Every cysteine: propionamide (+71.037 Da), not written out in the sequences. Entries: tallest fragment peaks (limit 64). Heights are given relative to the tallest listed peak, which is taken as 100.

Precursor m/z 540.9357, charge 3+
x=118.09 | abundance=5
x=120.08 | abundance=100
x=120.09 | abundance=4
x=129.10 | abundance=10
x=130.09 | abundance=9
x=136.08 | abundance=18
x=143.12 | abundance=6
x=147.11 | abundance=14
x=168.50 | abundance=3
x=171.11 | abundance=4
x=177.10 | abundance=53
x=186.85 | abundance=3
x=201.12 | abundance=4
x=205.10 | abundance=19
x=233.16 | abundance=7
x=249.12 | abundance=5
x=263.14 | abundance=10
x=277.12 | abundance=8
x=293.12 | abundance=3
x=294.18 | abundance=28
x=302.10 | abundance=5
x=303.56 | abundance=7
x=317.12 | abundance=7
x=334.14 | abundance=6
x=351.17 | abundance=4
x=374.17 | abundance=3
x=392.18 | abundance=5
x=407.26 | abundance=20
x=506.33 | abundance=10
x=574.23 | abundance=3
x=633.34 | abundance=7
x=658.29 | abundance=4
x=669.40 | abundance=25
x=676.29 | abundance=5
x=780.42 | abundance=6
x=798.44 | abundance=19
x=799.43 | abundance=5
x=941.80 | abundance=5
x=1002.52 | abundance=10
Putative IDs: {"GFEDGLGFEYVIFK": "99%"}
Chemical formula: C79H109N15O22; Calculated monoisotopic mass: 1619.7872 Da; Mass error: -1.2 ppm; Bond coverage: 10 of 13; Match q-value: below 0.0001; Species: Bos taurus; Order taken from the database: G1-F2, D4-L6
Matched peaks:
x=118.09 | abundance=5 | annotation=?
x=120.08 | abundance=100 | annotation=imm. F
x=120.09 | abundance=4 | annotation=?
x=129.10 | abundance=10 | annotation=y(1)-H2O
x=130.09 | abundance=9 | annotation=y(1)-NH3
x=136.08 | abundance=18 | annotation=imm. Y
x=143.12 | abundance=6 | annotation=int(GL-CO)
x=147.11 | abundance=14 | annotation=y(1)
x=168.50 | abundance=3 | annotation=?
x=171.11 | abundance=4 | annotation=int(GL)
x=177.10 | abundance=53 | annotation=a(2)
x=186.85 | abundance=3 | annotation=?
x=201.12 | abundance=4 | annotation=?
x=205.10 | abundance=19 | annotation=b(2)
x=233.16 | abundance=7 | annotation=?
x=249.12 | abundance=5 | annotation=int(FE-CO)
x=263.14 | abundance=10 | annotation=int(YV)
x=277.12 | abundance=8 | annotation=int(FE)
x=293.12 | abundance=3 | annotation=?
x=294.18 | abundance=28 | annotation=y(2)
x=302.10 | abundance=5 | annotation=int(EDG)
x=303.56 | abundance=7 | annotation=?
x=317.12 | abundance=7 | annotation=?
x=334.14 | abundance=6 | annotation=b(3)
x=351.17 | abundance=4 | annotation=?
x=374.17 | abundance=3 | annotation=int(EYV-H2O)
x=392.18 | abundance=5 | annotation=int(EYV)
x=407.26 | abundance=20 | annotation=y(3)
x=506.33 | abundance=10 | annotation=y(4)
x=574.23 | abundance=3 | annotation=?
x=633.34 | abundance=7 | annotation=?
x=658.29 | abundance=4 | annotation=b(7)-H2O
x=669.40 | abundance=25 | annotation=y(5)
x=676.29 | abundance=5 | annotation=b(7)
x=780.42 | abundance=6 | annotation=y(6)-H2O
x=798.44 | abundance=19 | annotation=y(6)
x=799.43 | abundance=5 | annotation=?
x=941.80 | abundance=5 | annotation=?
x=1002.52 | abundance=10 | annotation=y(8)

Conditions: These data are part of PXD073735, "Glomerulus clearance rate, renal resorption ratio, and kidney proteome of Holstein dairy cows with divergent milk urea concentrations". Sampled organism(s): Bos taurus. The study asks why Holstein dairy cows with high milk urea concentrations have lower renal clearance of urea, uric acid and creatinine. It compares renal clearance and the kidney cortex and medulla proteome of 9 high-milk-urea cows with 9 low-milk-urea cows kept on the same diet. Conditions of this sample: strain: German Holstein; material: kidney cortex and medulla; medium: total mixed ration, 15% crude protein. For digestion, trypsin was used. The measurements were made on Q Exactive HF.